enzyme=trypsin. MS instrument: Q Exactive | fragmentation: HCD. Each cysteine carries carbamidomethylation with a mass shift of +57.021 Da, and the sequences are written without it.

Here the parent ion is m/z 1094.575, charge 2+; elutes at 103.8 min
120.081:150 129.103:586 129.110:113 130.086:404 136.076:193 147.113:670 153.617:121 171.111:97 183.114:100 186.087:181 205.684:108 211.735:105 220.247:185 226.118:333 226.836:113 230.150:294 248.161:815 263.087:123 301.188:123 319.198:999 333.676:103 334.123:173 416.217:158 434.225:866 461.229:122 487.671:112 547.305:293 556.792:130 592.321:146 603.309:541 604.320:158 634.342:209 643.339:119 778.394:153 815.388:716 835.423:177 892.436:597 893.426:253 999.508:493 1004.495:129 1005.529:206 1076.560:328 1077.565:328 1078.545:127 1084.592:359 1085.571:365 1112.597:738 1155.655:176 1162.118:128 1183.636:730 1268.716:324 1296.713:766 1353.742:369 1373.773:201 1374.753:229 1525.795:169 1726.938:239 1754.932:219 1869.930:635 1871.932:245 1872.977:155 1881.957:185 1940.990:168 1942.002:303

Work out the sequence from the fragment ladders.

For the precursor at m/z 1094.575 in charge state 2+, the neutral mass is 2187.135 Da.

Starting from water plus a proton (19.018), the y series reads from the C-terminus:
y1 147.113: +128.095 = K
y2 248.161: +101.048 = T
y3 319.198: +71.037 = A
y4 434.225: +115.027 = D
y5 547.305: +113.080 = L/I
y6 634.342: +87.037 = S
y8 778.394: +144.052 = a gap that fits G + S (order open)
y9 835.423: +57.029 = G
y10 892.436: +57.013 = G
y11 1005.529: +113.093 = L/I
y12 1076.560: +71.031 = A
y(n) 1373.773: +297.213 = an unassigned stretch
Subtract the last y ion from the whole peptide (MH+): 814.37 = an unassigned stretch

b series, read from the N-terminus, beginning at a proton (1.007):
b2 263.087: +262.080 = a gap that fits D + F, or D + M(+15.99), or M + M (order open)
b3 334.123: +71.036 = A
b5 603.309: +269.186 = a gap that fits L/I + R (order open)
b7 815.388: +212.079 = a gap that fits D + P (order open)
b9 999.508: +184.120 = a gap that fits A + L/I (order open)
b10 1112.597: +113.089 = L/I
b11 1183.636: +71.039 = A
b12 1296.713: +113.077 = L/I
b13 1353.742: +57.029 = G
b(n) 1754.932: +401.190 = an unassigned stretch
b(n) 1940.990: +186.058 = a gap that fits A + D, or E + G (order open)
Step from the last b ion to MH+ less water: 229.14 = a gap that fits K + T (order open)

Together the steps give {262.080}A{269.186}{212.079}{184.120}LALGG{144.052}SLDATK, with each open stretch written as its mass. Read L as L or I.

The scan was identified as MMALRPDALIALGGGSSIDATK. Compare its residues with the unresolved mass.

MM weighs 262.081, for the gap of 262.080.
LR weighs 269.185, for the gap of 269.186.
PD weighs 212.080, for the gap of 212.079.
AL weighs 184.121, for the gap of 184.120.
GS weighs 144.053, for the gap of 144.052.
The peptide's calculated mass is 2187.139 Da.

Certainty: 99%
Matched peaks: y1-18 (129.103) | y1-17 (130.086) | y1 (147.113) | LG internal (171.111) | y2-18 (230.150) | y2 (248.161) | b2 (263.087) | y3-18 (301.188) | y3 (319.198) | b3 (334.123) | y4-18 (416.217) | y4 (434.225) | y5 (547.305) | b11(2+) (592.321) | b5 (603.309) | y6 (634.342) | y8 (778.394) | b7 (815.388) | y9 (835.423) | y10 (892.436) | b9 (999.508) | y11 (1005.529) | y12 (1076.560) | y12 13C (1077.565) | precursor-18(2+) (1085.571) | b10 (1112.597) | b11 (1183.636) | a12 (1268.716) | b12 (1296.713) | b13 (1353.742) | y15 (1373.773) | a18 (1726.938) | b18 (1754.932) | b19 (1869.930) | b20 (1940.990) | b20 13C (1942.002)